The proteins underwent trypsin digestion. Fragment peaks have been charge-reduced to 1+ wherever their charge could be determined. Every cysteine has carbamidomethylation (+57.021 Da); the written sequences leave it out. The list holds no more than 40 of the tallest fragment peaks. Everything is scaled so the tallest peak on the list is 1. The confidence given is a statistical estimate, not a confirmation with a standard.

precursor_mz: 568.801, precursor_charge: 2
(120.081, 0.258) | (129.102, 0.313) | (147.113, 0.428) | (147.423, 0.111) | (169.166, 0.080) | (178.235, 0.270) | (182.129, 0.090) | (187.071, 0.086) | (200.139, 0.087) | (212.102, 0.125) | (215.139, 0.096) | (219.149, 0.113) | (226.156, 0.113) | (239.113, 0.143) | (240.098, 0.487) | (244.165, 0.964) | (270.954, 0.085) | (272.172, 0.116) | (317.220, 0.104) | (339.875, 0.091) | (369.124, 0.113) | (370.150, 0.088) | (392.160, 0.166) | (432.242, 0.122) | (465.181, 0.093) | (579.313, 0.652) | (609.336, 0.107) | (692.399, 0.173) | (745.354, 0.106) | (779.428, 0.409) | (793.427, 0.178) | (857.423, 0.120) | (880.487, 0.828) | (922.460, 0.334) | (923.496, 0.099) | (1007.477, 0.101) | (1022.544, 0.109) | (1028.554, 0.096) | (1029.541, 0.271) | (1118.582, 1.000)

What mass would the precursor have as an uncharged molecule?
Neutral mass = 2 × (m/z − 1.00728) = 1135.587 Da.

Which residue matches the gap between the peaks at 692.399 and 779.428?
Difference 87.029, in line with serine (S) (residue mass 87.032).

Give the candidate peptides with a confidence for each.
QQTSIFSTPK, 99%

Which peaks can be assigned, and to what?
120.08 F immonium, 129.10 y1-H2O+, 147.11 y1+, 226.16 y2-H2O+, 239.11 b2-H2O+, 240.10 b2-NH3+, 244.17 y2+, 432.24 y4+, 579.31 y5+, 692.40 y6+, 779.43 y7+

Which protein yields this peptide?
Nuclear pore complex protein Nup214 (LOC113491935, A0A7E5V9H4, Trichoplusia ni), residues 1012 to 1021.

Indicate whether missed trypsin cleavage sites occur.
Missed sites: 0.

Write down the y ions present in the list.
y1, y2, y4, y5, y6 and y7.